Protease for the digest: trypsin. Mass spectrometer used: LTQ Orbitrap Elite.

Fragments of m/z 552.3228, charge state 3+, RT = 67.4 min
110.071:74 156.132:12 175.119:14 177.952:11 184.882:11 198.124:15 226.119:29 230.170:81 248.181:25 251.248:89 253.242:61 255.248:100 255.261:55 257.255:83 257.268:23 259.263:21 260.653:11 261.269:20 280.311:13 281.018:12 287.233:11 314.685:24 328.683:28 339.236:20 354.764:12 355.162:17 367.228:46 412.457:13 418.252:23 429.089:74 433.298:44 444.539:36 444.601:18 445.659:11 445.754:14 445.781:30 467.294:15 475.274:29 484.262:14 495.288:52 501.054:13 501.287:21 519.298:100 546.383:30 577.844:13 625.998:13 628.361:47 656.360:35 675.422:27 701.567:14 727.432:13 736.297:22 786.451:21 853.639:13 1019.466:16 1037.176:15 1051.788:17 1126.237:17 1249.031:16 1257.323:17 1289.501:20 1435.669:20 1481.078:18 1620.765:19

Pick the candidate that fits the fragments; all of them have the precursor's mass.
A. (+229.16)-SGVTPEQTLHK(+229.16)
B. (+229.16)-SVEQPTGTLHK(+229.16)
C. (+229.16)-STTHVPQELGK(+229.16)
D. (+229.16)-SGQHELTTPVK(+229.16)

The peptide is (+229.16)-STTHVPQELGK(+229.16) (C).

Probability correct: 99%
Matched peaks:
110.071	imm. H
230.170	intact tag
328.683	b4^2
355.162	PQE internal
418.252	b2
433.298	y2
501.287	b3-18
519.298	b3
546.383	y3
628.361	a4
656.360	b4
675.422	y4
786.451	y5-17